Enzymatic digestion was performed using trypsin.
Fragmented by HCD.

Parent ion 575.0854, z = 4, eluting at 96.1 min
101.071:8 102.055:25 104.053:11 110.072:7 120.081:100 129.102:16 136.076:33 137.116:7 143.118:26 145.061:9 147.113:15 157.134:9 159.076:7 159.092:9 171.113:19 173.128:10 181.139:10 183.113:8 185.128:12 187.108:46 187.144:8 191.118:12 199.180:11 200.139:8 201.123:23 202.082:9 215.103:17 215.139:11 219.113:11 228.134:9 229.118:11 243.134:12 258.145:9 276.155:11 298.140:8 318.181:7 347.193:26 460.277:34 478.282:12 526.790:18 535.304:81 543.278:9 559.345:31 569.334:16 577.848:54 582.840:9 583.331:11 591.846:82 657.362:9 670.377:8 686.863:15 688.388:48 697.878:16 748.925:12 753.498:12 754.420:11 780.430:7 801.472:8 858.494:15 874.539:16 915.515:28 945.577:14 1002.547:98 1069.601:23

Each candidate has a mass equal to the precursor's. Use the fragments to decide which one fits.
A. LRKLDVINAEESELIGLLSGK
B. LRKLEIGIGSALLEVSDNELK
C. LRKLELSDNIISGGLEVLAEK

C, peptide LRKLELSDNIISGGLEVLAEK.

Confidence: 0.99
Ions assigned: {"102.055": "imm. E", "129.102": "y1-H2O", "143.118": "internal-GL-CO", "145.061": "internal-SG", "147.113": "y1", "157.134": "internal-LA-CO", "171.113": "internal-GL", "173.128": "internal-LS-CO", "183.113": "internal-LS-H2O", "185.128": "internal-LA", "200.139": "internal-NI-CO", "201.123": "internal-LS", "202.082": "internal-SGG", "215.139": "internal-LE-CO", "228.134": "internal-NI", "229.118": "internal-EV", "243.134": "internal-LE", "258.145": "y2-H2O", "276.155": "y2", "347.193": "y3", "460.277": "y4", "478.282": "b8++", "526.790": "b9-NH3++", "535.304": "b9++", "559.345": "y5", "582.840": "b10-H2O++", "583.331": "b10-NH3++", "591.846": "b10++", "670.377": "y6-H2O", "688.388": "y6", "748.925": "b14++", "753.498": "b6", "801.472": "y7", "858.494": "y8", "915.515": "y9", "1002.547": "y10", "1069.601": "b9"}